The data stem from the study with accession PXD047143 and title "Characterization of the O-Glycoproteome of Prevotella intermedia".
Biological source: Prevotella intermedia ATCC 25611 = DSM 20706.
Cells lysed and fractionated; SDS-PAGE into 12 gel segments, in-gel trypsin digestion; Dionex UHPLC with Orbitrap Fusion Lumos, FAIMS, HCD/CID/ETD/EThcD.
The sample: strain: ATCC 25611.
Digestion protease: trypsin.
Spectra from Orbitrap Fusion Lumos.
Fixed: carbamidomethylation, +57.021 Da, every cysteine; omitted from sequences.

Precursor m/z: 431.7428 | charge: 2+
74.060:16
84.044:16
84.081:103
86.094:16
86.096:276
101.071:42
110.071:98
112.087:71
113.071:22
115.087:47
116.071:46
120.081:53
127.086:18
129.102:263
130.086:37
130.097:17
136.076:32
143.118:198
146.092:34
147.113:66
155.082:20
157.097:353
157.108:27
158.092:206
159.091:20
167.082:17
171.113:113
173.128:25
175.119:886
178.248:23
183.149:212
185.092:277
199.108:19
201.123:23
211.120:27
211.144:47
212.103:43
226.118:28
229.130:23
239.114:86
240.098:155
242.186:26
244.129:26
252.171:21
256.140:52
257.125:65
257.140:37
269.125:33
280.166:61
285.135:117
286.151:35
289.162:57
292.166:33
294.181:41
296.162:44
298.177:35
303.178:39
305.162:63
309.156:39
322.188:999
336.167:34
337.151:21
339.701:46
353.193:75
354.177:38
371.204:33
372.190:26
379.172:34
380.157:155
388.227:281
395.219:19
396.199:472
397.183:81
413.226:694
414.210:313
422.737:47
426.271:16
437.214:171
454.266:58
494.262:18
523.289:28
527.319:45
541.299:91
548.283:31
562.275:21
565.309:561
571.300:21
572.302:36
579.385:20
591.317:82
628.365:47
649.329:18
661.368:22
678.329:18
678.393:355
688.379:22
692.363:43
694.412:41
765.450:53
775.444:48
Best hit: SPIKDFR
ID confidence: 99%
Alternative assignments: nothing close
Chemical formula: C39H63N11O11; Precursor mass error: +0.2 ppm; Explained intensity: 54%; Bond coverage: 6 of 6; Neutral mass: 861.471 Da
Peak identities:
84.081	imm(K-NH3)
86.096	imm(L/I)
112.087	imm(R-NH3)
120.081	imm(F)
157.097	a2
157.108	y1-H2O
158.092	y1-NH3
167.082	b2-H2O
175.119	y1
183.149	int(PI-CO)
185.092	b2
211.144	int(PI)
242.186	int(IK)
244.129	int(KD)
280.166	b3-H2O
298.177	b3
305.162	y2-NH3
322.188	y2
339.701	y5 2+
388.227	y6 2+
422.737	parent-H2O 2+
426.271	b4
437.214	y3
454.266	int(PIKD)
523.289	b5-H2O
541.299	b5
548.283	y4-NH3
565.309	y4
661.368	y5-NH3
678.393	y5
775.444	y6